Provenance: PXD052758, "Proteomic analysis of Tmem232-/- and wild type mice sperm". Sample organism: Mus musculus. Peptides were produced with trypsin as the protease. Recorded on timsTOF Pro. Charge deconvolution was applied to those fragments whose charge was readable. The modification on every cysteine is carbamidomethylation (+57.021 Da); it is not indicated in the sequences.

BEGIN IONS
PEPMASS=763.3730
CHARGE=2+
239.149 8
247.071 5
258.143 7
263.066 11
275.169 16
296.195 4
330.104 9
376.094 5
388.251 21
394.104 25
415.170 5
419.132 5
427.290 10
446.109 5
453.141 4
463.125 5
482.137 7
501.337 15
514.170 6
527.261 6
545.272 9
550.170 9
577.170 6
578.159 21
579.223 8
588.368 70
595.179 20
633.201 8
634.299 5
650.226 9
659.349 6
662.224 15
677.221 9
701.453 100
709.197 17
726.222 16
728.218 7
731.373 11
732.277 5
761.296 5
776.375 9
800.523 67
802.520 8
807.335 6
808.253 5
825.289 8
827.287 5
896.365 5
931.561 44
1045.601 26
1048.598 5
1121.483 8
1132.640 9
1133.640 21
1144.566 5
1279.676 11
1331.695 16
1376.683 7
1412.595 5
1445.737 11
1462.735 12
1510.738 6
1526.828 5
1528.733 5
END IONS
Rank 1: MDM(ox)SNMVLSLIQK (confidence 80%) or M(ox)DMSNMVLSLIQK (confidence 20%)
Precursor neutral mass: 1524.731 Da
Annotated peaks, taking the likeliest candidate: 247.071: b2, 258.143: y2-NH3, 263.066: int(DM(ox)), 275.169: y2, 376.094: b3-H2O, 388.251: y3, 394.104: b3, 427.290: int(LSLI), 463.125: b4-H2O, 501.337: y4, 577.170: b5-H2O, 578.159: b5-NH3, 588.368: y5, 595.179: b5, 662.224: b6-CH4SO, 701.453: y6, 709.197: b6-NH3, 726.222: b6, 731.373: p-CH4SO(2+), 761.296: b7-CH4SO, 800.523: y7, 808.253: b7-NH3, 825.289: b7, 931.561: y8, 1045.601: y9, 1132.640: y10, 1279.676: y11, 1376.683: y12-H2O